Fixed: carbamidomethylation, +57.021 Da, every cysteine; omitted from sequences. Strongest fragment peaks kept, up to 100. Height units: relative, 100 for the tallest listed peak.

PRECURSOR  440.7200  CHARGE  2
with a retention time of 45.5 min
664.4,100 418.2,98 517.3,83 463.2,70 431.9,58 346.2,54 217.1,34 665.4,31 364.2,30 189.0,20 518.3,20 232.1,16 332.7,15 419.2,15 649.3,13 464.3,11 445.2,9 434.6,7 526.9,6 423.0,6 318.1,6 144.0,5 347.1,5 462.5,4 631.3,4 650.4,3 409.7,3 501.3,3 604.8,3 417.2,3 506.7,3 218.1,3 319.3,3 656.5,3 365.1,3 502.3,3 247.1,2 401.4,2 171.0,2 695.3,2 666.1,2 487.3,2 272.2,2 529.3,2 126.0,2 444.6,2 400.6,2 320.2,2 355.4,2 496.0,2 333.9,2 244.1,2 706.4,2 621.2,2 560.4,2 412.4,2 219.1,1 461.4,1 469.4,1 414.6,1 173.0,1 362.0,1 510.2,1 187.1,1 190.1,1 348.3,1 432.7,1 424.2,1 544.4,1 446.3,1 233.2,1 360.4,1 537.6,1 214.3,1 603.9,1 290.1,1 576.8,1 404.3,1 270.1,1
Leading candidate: DTFVWGR
Conf.: very high, 99%
Mods: none
Cleavages seen: 4 of 6
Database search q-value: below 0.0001
From protein: Fumarate hydratase class II (fumC, U1FE75)
Location: 38-44
Organism: Cutibacterium granulosum
Precursor neutral mass: 879.425 Da
Annotated peaks: 189.0: a2; 217.1: b2; 232.1: y2; 332.7: y5^2+; 346.2: b3-H2O; 364.2: b3; 365.1: b3 iso1; 418.2: y3; 419.2: y3 iso1; 431.9: precursor-H2O^2+; 445.2: b4-H2O; 446.3: b4-H2O iso1; 463.2: b4; 464.3: b4 iso1; 517.3: y4; 518.3: y4 iso1; 631.3: b5-H2O; 649.3: b5; 650.4: b5 iso1; 664.4: y5; 665.4: y5 iso1

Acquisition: Sample species: Cutibacterium granulosum DSM 20700. The digestion used trypsin. Recorded with CID fragmentation (instrument: Orbitrap Fusion Lumos). Fragment masses are of low resolution, good to about 0.5 m/z.